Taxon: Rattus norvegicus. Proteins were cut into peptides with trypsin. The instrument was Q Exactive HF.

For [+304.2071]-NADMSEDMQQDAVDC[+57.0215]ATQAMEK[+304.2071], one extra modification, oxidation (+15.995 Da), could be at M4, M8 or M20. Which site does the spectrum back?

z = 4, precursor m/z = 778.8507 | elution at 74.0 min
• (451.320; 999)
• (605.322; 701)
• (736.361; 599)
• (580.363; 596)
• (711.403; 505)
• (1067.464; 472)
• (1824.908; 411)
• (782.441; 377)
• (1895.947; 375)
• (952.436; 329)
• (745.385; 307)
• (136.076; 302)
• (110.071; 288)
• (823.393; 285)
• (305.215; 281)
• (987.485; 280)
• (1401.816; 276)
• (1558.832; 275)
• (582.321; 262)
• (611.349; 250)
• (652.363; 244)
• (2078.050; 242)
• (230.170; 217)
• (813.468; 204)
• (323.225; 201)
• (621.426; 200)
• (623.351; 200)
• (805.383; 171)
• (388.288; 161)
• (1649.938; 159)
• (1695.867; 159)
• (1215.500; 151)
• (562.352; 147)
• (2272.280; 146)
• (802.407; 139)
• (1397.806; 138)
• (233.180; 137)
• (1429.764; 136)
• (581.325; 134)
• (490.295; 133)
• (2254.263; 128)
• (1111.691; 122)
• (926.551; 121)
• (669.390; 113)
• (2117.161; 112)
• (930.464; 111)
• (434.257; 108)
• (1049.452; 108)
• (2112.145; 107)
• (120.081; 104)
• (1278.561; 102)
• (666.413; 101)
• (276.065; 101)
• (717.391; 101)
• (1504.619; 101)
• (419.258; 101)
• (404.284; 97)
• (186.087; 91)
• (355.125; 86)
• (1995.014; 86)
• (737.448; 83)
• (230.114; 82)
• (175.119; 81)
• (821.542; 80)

The modification must be on M8, not on M4, to fit b4 at 736.361, b6 at 952.436 and b7 at 1067.464. Compatible with y3 at 711.403 and y4 at 782.441: M8. Not compatible: M20. The peptide is [+304.2071]-NADMSEDM[+15.9949]QQDAVDC[+57.0215]ATQAMEK[+304.2071], with the modification on M8.

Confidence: 99%
Annotation:
y1	451.32
y2	580.36
y3	711.40
y4	782.44
b1	419.26
b2	490.30
b3	605.32
b4	736.36
b5	823.39
b6	952.44
b7	1067.46
y2-H2O	562.35
b5-H2O	805.38
b7-H2O	1049.45
b9-CH4SO	1278.56
intact tag	305.22